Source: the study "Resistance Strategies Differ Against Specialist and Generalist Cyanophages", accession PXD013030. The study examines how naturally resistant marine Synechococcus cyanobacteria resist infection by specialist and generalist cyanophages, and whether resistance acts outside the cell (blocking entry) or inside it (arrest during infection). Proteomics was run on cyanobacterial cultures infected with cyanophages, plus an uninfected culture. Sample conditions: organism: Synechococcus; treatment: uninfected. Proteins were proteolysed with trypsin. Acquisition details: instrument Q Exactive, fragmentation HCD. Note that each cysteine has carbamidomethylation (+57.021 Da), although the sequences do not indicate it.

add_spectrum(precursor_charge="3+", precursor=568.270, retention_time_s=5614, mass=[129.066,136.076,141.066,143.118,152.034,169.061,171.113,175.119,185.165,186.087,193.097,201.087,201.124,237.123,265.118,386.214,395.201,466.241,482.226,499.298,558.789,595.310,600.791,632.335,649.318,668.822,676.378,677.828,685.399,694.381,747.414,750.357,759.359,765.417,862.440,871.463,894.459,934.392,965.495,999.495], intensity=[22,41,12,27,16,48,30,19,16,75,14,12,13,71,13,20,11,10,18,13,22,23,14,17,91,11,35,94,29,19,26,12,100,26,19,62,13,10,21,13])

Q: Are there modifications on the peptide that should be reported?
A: The answer is no.

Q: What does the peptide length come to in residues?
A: The peptide is 17 residues long.

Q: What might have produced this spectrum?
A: GQYGPGGSHDAPLAGYR (0.99)

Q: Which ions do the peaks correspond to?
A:
175.119  y1
395.201  y3
466.241  y4
676.378  y6
747.414  y7
862.440  y8
999.495  y9
600.791  y12^2
649.318  y13^2
677.828  y14^2
759.359  y15^2
186.087  b2
668.822  y14-18^2
750.357  y15-18^2
169.061  b2-17
129.066  int. AG
136.076  immonium Y

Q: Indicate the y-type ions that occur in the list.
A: y1, y3, y4, y6, y7, y8, y9, y12, y13, y14 and y15.

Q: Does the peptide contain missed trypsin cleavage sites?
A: None were missed.

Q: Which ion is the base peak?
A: m/z 759.359, ion y15^2, the last 15 residues (YGPGGSHDAPLAGYR), charge 2+.